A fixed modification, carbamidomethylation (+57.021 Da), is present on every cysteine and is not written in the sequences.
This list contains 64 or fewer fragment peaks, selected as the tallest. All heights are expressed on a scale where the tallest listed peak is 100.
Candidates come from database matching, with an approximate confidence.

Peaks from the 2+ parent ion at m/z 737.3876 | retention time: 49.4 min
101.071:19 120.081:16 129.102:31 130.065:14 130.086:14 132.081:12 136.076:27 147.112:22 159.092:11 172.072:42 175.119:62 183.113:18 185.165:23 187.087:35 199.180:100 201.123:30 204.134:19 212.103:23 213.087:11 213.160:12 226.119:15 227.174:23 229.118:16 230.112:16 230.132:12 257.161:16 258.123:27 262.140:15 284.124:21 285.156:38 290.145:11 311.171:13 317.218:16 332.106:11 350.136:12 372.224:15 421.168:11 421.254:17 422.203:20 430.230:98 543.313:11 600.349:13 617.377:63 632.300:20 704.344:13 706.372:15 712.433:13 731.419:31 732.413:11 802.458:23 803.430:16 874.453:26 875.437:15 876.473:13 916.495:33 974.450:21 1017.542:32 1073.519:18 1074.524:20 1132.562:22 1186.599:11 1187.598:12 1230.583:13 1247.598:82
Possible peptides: {"IIDDTNANPVFVR": 0.99}
Calculated monoisotopic mass: 1472.7623 Da | Precursor mass error: -1.1 ppm | Matched intensity: 38% | Backbone bonds with an ion: 9 of 12 | Protein: Plant heme peroxidase family profile domain-containing protein (PTTT1_LOCUS40768, A0A8J9TAI0) | Residues: 51-63 | Species: Phaeodactylum tricornutum
Identified fragments:
101.071 19 ?
120.081 16 immonium F
129.102 31 ?
130.065 14 ?
130.086 14 ?
132.081 12 ?
136.076 27 ?
147.112 22 ?
159.092 11 ?
172.072 42 ?
175.119 62 y1
183.113 18 ?
185.165 23 ?
187.087 35 ?
199.180 100 a2
201.123 30 ?
204.134 19 ?
212.103 23 ?
213.087 11 ?
213.160 12 ?
226.119 15 ?
227.174 23 b2
229.118 16 ?
230.112 16 ?
230.132 12 ?
257.161 16 y2-NH3
258.123 27 ?
262.140 15 ?
284.124 21 ?
285.156 38 ?
290.145 11 ?
311.171 13 int(NPV)
317.218 16 ?
332.106 11 int(DDT)
350.136 12 ?
372.224 15 ?
421.168 11 ?
421.254 17 y3
422.203 20 ?
430.230 98 ?
543.313 11 ?
600.349 13 y5-NH3
617.377 63 y5
632.300 20 ?
704.344 13 ?
706.372 15 ?
712.433 13 ?
731.419 31 y6
732.413 11 ?
802.458 23 y7
803.430 16 ?
874.453 26 ?
875.437 15 ?
876.473 13 ?
916.495 33 y8
974.450 21 ?
1017.542 32 y9
1073.519 18 ?
1074.524 20 ?
1132.562 22 y10
1186.599 11 ?
1187.598 12 ?
1230.583 13 y11-NH3
1247.598 82 y11
Probable co-eluting peptide: GNILVVQDVGGEDR, 2+, precursor 735.88. Ions: 172.072 (b2), 285.156 (b3), 290.145 (y2), 632.300 (y6), 974.450 (y9), 1073.519 (y10), 1186.599 (y11)

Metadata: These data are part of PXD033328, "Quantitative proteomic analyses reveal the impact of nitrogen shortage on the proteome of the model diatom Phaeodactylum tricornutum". Derived from Phaeodactylum tricornutum. The sample: strain: Pt1 CCMP2561; material: cells; time: 7 days. The enzyme used for digestion was trypsin. For these measurements the instrument was Q Exactive HF and fragmentation was done by HCD.